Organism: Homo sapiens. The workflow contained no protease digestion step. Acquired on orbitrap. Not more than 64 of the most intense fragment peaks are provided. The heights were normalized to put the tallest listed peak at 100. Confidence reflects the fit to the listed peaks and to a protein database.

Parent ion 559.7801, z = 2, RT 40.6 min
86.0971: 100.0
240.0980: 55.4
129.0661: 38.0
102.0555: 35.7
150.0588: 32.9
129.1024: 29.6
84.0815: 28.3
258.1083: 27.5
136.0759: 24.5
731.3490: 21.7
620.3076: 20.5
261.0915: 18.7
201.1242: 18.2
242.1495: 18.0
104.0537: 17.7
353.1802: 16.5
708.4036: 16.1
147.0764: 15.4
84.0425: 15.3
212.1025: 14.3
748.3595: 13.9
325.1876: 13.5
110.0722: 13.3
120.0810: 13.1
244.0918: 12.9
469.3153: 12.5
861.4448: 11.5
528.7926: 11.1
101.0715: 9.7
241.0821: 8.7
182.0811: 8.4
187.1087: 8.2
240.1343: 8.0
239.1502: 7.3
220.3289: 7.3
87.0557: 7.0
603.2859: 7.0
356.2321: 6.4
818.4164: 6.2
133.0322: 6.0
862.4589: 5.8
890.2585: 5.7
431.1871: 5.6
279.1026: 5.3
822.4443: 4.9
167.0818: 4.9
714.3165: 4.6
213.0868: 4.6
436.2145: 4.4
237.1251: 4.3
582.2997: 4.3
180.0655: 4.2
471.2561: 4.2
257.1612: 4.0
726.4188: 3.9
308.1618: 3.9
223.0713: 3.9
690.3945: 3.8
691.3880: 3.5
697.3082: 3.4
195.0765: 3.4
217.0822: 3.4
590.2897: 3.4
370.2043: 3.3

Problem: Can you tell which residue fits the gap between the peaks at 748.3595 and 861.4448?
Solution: The peaks are 113.0853 apart, matching leucine or isoleucine (L/I) with residue mass 113.0841.

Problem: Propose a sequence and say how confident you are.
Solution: EQIQKVNEM
ID confidence: near certain, 99%

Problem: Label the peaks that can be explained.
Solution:
150.06,y1
279.10,y2
620.31,y5
748.36,y6
861.44,y7
258.11,b2
726.42,b6
261.09,y2-H2O
603.29,y5-NH3
731.35,y6-NH3
240.10,b2-H2O
241.08,b2-NH3
353.18,b3-H2O
708.40,b6-H2O
822.44,b7-H2O
102.06,a1
242.15,internal-QI
244.09,internal-NE
257.16,internal-QK
356.23,internal-QKV
469.32,internal-IQKV
471.26,internal-KVNE
84.08,immonium K-NH3
86.10,immonium L/I
87.06,immonium N
101.07,immonium Q
104.05,immonium M

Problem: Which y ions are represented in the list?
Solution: y1, y2, y5, y6 and y7.

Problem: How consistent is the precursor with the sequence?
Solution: The calculated value is m/z 559.7792, and the resulting error is +1.7 ppm.

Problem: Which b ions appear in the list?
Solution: b2 and b6.

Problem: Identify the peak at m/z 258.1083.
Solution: The ion at m/z 258.1083 is b2, corresponding to the first 2 residues (EQ), charge 1+.